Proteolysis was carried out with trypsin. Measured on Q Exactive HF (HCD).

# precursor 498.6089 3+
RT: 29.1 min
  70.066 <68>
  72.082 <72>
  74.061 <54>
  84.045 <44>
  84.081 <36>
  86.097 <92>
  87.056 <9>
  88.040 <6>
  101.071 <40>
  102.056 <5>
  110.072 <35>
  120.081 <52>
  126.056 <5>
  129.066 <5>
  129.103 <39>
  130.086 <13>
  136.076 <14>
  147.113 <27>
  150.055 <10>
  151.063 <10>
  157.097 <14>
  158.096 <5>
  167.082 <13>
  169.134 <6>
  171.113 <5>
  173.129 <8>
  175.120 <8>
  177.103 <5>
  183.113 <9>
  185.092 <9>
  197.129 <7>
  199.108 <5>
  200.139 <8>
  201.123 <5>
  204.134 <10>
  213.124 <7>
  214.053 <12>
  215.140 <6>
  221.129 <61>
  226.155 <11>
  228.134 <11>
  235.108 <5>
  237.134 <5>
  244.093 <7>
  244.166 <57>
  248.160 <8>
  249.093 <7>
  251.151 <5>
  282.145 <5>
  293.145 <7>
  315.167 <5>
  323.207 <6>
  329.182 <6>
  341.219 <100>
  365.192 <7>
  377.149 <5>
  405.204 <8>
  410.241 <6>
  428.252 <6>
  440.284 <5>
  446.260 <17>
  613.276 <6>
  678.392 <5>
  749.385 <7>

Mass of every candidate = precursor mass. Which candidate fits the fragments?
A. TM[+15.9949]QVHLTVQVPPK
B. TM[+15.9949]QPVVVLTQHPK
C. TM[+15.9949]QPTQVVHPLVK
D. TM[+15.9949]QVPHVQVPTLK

A, i.e. TM[+15.9949]QVHLTVQVPPK.

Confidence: 99%
Labelled peaks: imm(P) at 70.066; imm(V) at 72.082; y_1²⁺ at 74.061; imm(Q-NH3) at 84.045; imm(K-NH3) at 84.081; imm(L/I) at 86.097; imm(Q) at 101.071; imm(H) at 110.072; y_1-H2O at 129.103; y_1-NH3 at 130.086; y_1 at 147.113; int. VP-CO at 169.134; y_3²⁺ at 171.113; int. TV-CO at 173.129; int. TV-H2O at 183.113; b_2-CH4SO at 185.092; int. VP at 197.129; int. QV-CO at 200.139; int. TV at 201.123; int. LT at 215.140; y_2-H2O at 226.155; int. QV at 228.134; int. VH at 237.134; y_2 at 244.166; b_2 at 249.093; int. HL at 251.151; y_3-H2O at 323.207; int. TVQ at 329.182; y_3 at 341.219; int. QVH at 365.192; b_3 at 377.149; b_7-H2O²⁺ at 405.204; int. TVQV at 428.252; y_4 at 440.284; b_5 at 613.276